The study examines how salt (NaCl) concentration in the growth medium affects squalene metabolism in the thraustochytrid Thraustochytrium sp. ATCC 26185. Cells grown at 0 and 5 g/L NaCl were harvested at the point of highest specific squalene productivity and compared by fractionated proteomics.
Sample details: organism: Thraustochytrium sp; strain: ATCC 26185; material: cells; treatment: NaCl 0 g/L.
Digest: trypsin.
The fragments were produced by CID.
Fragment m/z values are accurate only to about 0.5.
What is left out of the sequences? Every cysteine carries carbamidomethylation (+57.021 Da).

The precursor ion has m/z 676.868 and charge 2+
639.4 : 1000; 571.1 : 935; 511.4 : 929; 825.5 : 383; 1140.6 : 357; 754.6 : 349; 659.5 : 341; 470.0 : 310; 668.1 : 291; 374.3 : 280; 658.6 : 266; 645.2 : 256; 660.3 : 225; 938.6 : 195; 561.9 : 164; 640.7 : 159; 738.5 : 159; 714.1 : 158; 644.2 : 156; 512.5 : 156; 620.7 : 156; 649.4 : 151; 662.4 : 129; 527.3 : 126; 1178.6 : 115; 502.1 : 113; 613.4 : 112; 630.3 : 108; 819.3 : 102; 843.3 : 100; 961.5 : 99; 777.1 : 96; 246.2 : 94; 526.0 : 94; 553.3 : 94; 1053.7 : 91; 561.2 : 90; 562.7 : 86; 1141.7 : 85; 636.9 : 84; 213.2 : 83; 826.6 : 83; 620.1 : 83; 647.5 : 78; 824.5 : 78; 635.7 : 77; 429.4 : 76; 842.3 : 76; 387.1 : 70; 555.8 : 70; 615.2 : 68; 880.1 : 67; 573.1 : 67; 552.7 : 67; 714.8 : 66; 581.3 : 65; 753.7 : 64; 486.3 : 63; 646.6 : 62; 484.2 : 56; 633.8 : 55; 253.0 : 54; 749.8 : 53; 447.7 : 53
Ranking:
  LVSDLADKHQAR [near certain]
Chemical formula: C57H97N19O19
Calculated monoisotopic mass: 1351.7208 Da
Explained intensity: 56%
Bond coverage: 10 of 11
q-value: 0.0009
Neutral mass: 1351.721 Da
Stretches of unproven order: L1-V2
Peaks accounted for:
* 246.2 = y2 +AR
* 374.3 = y3 +Q
* 511.4 = y4 +H
* 639.4 = y5 +K
* 754.6 = y6 +D
* 825.5 = y7 +A
* 938.6 = y8 +L
* 470.0 = y8(2+)
* 1053.7 = y9 +D
* 527.3 = y9(2+)
* 1140.6 = y10 +S
* 571.1 = y10(2+)
* 213.2 = b2 +LV
* 1178.6 = b11
* 581.3 = b6-H2O
* 824.5 = b8-H2O
* 961.5 = b9-H2O
* 668.1 = p-H2O(2+)
* 512.5 = y4 13C
* 826.6 = y7 13C
* 1141.7 = y10 13C